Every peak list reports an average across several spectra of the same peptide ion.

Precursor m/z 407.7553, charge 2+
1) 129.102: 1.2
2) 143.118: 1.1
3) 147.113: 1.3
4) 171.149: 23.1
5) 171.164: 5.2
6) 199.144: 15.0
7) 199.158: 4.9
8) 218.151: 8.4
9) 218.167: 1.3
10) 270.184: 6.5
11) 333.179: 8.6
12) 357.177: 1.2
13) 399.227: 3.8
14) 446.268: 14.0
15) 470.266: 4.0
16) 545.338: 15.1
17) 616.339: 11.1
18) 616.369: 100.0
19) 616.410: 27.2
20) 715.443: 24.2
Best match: VVAVLDAK (very strong)
Backbone bonds with an ion: 7 of 7
Explained peaks:
1) 129.102: 1.2 y1-H2O
2) 143.118: 1.1 ?
3) 147.113: 1.3 y1
4) 171.149: 23.1 a2
5) 171.164: 5.2 ?
6) 199.144: 15.0 b2
7) 199.158: 4.9 ?
8) 218.151: 8.4 y2
9) 218.167: 1.3 ?
10) 270.184: 6.5 b3
11) 333.179: 8.6 y3
12) 357.177: 1.2 ?
13) 399.227: 3.8 AVLD internal
14) 446.268: 14.0 y4
15) 470.266: 4.0 ?
16) 545.338: 15.1 y5
17) 616.339: 11.1 ?
18) 616.369: 100.0 y6
19) 616.410: 27.2 ?
20) 715.443: 24.2 y7

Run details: Source organism: Zea mays. Spectra were acquired by CID fragmentation.